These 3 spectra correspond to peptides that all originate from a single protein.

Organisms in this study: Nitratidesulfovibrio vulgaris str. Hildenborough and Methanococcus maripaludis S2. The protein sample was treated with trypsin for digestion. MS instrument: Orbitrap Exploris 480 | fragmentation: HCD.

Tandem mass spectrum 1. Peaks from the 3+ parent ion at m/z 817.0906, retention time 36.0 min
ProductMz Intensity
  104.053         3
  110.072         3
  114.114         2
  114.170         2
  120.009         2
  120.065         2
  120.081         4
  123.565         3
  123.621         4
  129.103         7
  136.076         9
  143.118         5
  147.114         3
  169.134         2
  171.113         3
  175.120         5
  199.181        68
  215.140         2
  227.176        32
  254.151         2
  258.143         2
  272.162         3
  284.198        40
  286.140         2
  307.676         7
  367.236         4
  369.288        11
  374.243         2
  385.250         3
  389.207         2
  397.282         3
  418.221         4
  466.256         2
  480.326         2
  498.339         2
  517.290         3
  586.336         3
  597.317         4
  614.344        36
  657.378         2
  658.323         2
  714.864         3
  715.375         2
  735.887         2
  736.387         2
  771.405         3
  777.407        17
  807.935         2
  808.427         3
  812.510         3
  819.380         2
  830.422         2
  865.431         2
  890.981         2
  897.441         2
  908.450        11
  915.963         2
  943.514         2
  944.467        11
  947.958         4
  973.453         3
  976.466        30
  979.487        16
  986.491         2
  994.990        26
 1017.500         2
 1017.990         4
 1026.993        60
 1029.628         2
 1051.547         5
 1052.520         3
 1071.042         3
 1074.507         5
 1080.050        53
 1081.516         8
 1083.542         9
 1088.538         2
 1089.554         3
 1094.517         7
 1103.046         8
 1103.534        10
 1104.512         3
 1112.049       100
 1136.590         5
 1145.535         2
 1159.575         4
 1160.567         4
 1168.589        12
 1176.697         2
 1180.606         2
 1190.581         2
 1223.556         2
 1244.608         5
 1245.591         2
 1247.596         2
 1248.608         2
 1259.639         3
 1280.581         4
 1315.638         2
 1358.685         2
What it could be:
1. LLGLTGTRPM(ox)IGEDAMYPVGWR (0.99)
Fragment annotation:
mz,ion
104.053,imm(M)
136.076,imm(Y)
143.118,internal LG-CO
171.113,internal LG
175.120,y1
199.181,a2
215.140,internal LT
227.176,b2
254.151,internal PVG
272.162,internal GLT
284.198,b3
307.676,y5++
369.288,a4
389.207,y6++
397.282,b4
418.221,y3
480.326,b5-H2O
517.290,y4
597.317,y5-NH3
614.344,y5
735.887,b14++
736.387,b14++ iso1
771.405,b15++
777.407,y6
812.510,b8
819.380,y14++
908.450,y7
944.467,y17-CH4SO++
947.958,y16++
976.466,y17++
979.487,y8
994.990,y18-CH4SO++
1017.990,y18-H2O++
1026.993,y18++
1080.050,y20-CH4SO++
1083.542,y19++
1094.517,y9
1103.046,y20-H2O++
1103.534,y20-NH3++
1112.049,y20++
1136.590,y21-CH4SO++
1159.575,y21-H2O++
1168.589,y21++
1223.556,y10
1280.581,y11

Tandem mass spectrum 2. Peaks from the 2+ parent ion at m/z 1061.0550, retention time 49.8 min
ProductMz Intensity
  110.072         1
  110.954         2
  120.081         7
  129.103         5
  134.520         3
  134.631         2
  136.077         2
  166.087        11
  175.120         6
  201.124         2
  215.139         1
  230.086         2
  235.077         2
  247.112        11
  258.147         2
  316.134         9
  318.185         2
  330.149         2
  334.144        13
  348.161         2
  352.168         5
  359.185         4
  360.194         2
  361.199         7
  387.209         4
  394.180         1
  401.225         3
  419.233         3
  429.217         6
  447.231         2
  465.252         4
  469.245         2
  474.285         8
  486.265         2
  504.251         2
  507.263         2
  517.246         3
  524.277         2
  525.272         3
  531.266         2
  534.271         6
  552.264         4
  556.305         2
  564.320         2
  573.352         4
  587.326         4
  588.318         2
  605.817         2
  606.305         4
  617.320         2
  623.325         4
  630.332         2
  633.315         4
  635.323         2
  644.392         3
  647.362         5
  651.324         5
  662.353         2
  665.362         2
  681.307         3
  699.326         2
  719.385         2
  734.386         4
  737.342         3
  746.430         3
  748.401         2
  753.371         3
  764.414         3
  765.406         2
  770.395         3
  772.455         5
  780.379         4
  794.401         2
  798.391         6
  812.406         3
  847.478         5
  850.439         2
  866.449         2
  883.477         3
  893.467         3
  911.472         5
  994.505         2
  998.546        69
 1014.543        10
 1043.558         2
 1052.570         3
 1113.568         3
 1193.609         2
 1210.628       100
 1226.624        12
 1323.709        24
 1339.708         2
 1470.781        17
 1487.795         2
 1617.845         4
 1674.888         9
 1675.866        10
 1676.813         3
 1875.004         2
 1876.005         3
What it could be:
1. VM(ox)SLGFFLPDPEQAVIWR (0.99)
Fragment annotation:
mz,ion
120.081,imm(F)
175.120,y1
201.124,internal SL
235.077,internal M(ox)S
247.112,b2
258.147,internal SLG
316.134,b3-H2O
318.185,internal LGF
330.149,internal M(ox)SL-H2O
334.144,b3
348.161,internal M(ox)SL
352.168,internal GFF
361.199,y2
419.233,a4
429.217,b4-H2O
447.231,b4
465.252,internal LGFF
474.285,y3
504.251,b5
525.272,internal PEQAV
573.352,y4
587.326,b6-CH4SO
605.817,y10++
623.325,a6
633.315,b6-H2O
644.392,y5
651.324,b6
662.353,y11++
734.386,b7-CH4SO
770.395,a7
772.455,y6
780.379,b7-H2O
798.391,b7
847.478,b8-CH4SO
883.477,y7-H2O
893.467,b8-H2O
911.472,b8
998.546,y8
1113.568,y9
1193.609,y10-NH3
1210.628,y10
1323.709,y11
1470.781,y12
1617.845,y13
1674.888,y14
1875.004,y16
1876.005,y16 iso1

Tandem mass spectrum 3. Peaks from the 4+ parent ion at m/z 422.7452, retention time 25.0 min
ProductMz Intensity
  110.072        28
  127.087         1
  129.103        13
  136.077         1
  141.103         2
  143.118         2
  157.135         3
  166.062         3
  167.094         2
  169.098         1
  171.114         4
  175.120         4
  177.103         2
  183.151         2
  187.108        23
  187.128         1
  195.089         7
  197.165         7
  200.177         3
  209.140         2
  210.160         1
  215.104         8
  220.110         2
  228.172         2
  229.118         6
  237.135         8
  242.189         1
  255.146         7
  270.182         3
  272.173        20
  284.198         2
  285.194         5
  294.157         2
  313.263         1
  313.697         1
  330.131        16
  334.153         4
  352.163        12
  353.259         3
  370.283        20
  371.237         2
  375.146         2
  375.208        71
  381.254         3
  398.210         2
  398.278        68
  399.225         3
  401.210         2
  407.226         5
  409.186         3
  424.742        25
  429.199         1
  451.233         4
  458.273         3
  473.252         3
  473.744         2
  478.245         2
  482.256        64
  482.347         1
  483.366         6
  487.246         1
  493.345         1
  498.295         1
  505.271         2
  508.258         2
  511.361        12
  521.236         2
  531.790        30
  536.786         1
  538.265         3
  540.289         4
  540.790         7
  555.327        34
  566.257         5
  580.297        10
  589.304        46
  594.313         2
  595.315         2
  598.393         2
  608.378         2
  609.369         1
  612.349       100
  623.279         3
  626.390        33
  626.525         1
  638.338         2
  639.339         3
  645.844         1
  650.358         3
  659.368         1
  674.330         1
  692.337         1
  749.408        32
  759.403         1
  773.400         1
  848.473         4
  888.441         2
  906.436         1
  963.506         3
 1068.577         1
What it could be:
1. KVGLLDVDVHGPSVPR (0.99)
Fragment annotation:
mz,ion
110.072,imm(H)
143.118,internal GL-CO
167.094,internal HG-CO
169.098,internal SV-H2O
171.114,internal GL
175.120,y1
187.108,internal SV
195.089,internal HG
200.177,a2
209.140,internal VH-CO
210.160,b2-H2O
215.104,internal DV
228.172,b2
229.118,internal LD
237.135,internal VH
255.146,y2-NH3
270.182,internal VGL
272.173,y2
284.198,internal GLL
285.194,b3
294.157,internal VHG
313.697,b6++
330.131,internal DVD
352.163,internal DVH
370.283,a4
371.237,y3
375.208,y7++
381.254,b4-NH3
398.278,b4
399.225,internal GLLD
409.186,internal DVHG
424.742,y8++
429.199,internal DVDV
451.233,internal VDVH
458.273,y4
473.252,y9-H2O++
473.744,y9-NH3++
482.256,y9++
483.366,a5
511.361,b5
531.790,y10++
555.327,y5
580.297,y11-H2O++
589.304,y11++
598.393,a6
608.378,b6-H2O
609.369,b6-NH3
612.349,y6
626.390,b6
645.844,y12++
650.358,b13-H2O++
659.368,b13++
749.408,y7
848.473,y8
963.506,y9

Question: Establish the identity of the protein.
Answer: Iron-sulfur cluster carrier protein (DVU_2109, Q72A88, Nitratidesulfovibrio vulgaris).

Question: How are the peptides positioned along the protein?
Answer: KVGLLDVDVHGPSVPR (106-121), LLGLTGTRPMIGEDAMYPVGWR (122-143), VMSLGFFLPDPEQAVIWR (148-165).

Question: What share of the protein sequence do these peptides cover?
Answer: 56 of 487 residues covered (11%).